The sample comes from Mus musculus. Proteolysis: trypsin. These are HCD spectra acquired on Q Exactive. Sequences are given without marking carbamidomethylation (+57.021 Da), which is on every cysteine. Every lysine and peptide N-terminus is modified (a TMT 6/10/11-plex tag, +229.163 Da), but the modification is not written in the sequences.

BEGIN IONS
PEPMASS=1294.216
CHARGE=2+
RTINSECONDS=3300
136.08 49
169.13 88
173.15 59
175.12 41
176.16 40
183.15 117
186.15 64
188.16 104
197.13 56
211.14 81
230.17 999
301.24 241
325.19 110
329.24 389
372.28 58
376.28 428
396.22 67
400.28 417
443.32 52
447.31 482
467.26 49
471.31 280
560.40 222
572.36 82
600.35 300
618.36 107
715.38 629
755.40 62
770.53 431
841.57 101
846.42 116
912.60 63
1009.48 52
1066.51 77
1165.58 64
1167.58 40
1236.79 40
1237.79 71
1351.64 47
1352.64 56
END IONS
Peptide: VAAEN(+0.98)MYGVGEPVQAAPIIAK [confident]
Mods: deamidation on N5; Molecular formula: C111[13C]8H193N25[15N]2O34S; Calculated mass: 2586.4133 Da; Bonds covered: 16 of 20; Source protein: Titin (Ttn, A2ASS6); Measured neutral mass: 2586.417 Da; Order not shown by the fragments: G10-E11, P12-Q14, P17-I18
Peaks accounted for:
136.08 → Y immonium
169.13 → internal-PV-CO
183.15 → internal-PI-CO
197.13 → internal-PV
211.14 → internal-PI
230.17 → tag ion
301.24 → a1
325.19 → internal-PVQ
329.24 → b1
372.28 → a2
376.28 → y1
396.22 → internal-PVQA
400.28 → b2
443.32 → a3
447.31 → y2
467.26 → internal-PVQAA
471.31 → b3
560.40 → y3
572.36 → a4
600.35 → b4
715.38 → b5
770.53 → y5
841.57 → y6
846.42 → b6
912.60 → y7
1009.48 → b7
1066.51 → b8
1165.58 → b9
1236.79 → y10
1351.64 → b11
1352.64 → b11 isotope